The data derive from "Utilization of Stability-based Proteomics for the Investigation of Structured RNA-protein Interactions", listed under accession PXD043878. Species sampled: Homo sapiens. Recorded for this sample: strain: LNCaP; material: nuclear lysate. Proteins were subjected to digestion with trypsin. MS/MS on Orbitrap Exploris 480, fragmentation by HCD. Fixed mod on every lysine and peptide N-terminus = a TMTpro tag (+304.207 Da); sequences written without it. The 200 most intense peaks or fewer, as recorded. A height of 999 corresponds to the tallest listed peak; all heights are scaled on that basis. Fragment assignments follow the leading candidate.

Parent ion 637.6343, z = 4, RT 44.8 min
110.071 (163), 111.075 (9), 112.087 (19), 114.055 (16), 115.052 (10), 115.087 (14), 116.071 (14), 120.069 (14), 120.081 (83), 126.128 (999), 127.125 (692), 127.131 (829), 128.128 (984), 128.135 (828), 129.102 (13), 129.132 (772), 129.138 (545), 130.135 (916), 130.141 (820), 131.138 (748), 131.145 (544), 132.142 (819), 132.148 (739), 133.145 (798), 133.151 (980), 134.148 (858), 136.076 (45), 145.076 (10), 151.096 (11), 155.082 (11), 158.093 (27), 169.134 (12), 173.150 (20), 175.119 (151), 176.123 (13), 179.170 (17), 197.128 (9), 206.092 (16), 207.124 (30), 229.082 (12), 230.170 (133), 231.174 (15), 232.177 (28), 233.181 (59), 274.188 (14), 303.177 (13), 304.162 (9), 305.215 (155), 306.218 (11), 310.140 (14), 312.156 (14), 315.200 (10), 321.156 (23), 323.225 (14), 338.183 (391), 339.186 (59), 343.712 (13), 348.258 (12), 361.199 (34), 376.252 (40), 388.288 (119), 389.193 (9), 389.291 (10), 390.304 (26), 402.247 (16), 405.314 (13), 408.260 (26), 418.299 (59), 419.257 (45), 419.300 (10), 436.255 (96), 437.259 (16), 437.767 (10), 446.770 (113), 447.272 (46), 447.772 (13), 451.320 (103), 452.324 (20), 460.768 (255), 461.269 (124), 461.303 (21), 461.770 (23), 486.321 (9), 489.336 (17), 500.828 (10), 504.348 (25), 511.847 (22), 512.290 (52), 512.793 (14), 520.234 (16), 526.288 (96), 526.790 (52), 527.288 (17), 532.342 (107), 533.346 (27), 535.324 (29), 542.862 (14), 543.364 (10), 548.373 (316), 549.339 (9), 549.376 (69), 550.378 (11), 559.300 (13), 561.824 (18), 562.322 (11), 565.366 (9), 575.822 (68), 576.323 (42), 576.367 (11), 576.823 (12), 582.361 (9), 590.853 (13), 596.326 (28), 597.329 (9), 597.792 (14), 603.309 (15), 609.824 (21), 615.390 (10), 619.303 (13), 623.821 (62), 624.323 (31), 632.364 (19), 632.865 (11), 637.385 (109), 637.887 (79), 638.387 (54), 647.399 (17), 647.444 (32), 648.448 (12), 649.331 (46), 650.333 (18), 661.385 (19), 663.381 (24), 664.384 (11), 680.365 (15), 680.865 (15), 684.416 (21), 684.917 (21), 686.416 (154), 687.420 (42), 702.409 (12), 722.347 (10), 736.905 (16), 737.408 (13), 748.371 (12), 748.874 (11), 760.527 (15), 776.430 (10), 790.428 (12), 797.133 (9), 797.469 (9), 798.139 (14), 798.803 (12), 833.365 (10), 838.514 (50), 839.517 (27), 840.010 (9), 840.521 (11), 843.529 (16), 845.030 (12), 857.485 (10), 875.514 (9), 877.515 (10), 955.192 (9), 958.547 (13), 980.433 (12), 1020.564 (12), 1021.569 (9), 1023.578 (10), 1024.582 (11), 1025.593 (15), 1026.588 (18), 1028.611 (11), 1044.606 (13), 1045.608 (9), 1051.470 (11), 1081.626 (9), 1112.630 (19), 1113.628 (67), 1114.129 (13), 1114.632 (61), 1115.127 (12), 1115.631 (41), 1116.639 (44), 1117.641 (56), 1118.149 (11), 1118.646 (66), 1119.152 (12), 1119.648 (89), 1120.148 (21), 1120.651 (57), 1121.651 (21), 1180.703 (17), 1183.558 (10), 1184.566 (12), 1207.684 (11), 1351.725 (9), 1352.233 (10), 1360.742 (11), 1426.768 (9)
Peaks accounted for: y1 +R 175.119; y2 +Y 338.183; y5 +PVD 649.331; y6 +K 1081.626; y7 +V 1180.703; y7 2+ 590.853; y9 +MD 1426.768; b1 +I 418.299; b4 2+ +KAT 511.847; b7 2+ +VMD 684.416; y1-NH3 158.093; y2-NH3 321.156; a1 390.304; immonium R-NH3 112.087; immonium Y 136.076; whole tag 305.215; reporter 126.128; reporter 127.125; reporter 127.131; reporter 128.128; reporter 128.135; reporter 129.132; reporter 129.138; reporter 130.135; reporter 130.141; reporter 131.138; reporter 131.145; reporter 132.142; reporter 132.148; reporter 133.145; reporter 133.151; reporter 134.148; y1 isotope 176.123; whole tag isotope 306.218; y2 isotope 339.186; b1 isotope 419.300; y5 isotope 650.333; b7 2+ isotope 684.917
Putative IDs:
1. IKATVMDVKPVDYR [0.90]
Modifications: only the fixed ones | Formula: C97[13C]21H198N22[15N]6O30S | Calculated mass: 2546.5076 Da | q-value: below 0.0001 | Taxon: Homo sapiens | Residues whose order the peaks leave open: K2-T4, M6-D7, P10-D12